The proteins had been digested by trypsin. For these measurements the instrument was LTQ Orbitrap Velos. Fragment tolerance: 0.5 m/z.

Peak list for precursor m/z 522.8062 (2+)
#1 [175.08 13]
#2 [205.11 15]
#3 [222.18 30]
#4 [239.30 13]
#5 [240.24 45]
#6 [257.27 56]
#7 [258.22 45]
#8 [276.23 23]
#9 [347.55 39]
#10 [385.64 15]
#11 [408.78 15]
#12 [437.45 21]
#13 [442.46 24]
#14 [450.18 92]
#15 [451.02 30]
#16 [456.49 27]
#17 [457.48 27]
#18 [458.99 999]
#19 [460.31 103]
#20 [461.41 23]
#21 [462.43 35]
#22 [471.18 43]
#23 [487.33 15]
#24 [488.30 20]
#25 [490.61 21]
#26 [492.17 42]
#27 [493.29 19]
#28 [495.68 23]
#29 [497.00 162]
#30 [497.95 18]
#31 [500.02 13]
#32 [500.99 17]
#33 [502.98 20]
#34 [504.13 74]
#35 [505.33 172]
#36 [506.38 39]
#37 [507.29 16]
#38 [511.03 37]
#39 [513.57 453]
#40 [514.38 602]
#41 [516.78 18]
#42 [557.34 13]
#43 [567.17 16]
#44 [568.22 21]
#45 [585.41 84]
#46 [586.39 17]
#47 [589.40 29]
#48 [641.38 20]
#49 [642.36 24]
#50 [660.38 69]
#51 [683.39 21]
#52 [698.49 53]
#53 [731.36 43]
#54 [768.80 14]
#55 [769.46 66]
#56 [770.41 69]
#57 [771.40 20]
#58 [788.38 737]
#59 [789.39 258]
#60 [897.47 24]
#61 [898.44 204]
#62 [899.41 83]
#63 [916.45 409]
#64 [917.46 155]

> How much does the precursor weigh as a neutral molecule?
Neutral mass = 2 × (m/z − 1.00728) = 1043.598 Da.

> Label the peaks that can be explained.
276.23 (y2) | 460.31 (y4) | 589.40 (y5) | 660.38 (y6) | 731.36 (y7) | 788.38 (y8) | 916.45 (y9) | 458.99 (y9²⁺) | 257.27 (b2) | 456.49 (b5) | 585.41 (b6) | 698.49 (b7) | 769.46 (b8) | 898.44 (b9) | 642.36 (y6-H2O) | 770.41 (y8-H2O) | 240.24 (b2-NH3) | 568.22 (b6-NH3) | 513.57 (p-H2O²⁺) | 461.41 (y4 13C) | 586.39 (b6 13C) | 789.39 (y8 13C) | 899.41 (b9 13C) | 917.46 (y9 13C)

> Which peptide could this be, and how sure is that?
KKGAAEIAEK
Reliability: 99%
Also possible: -

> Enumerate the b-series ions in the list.
b2, b5, b6, b7, b8 and b9.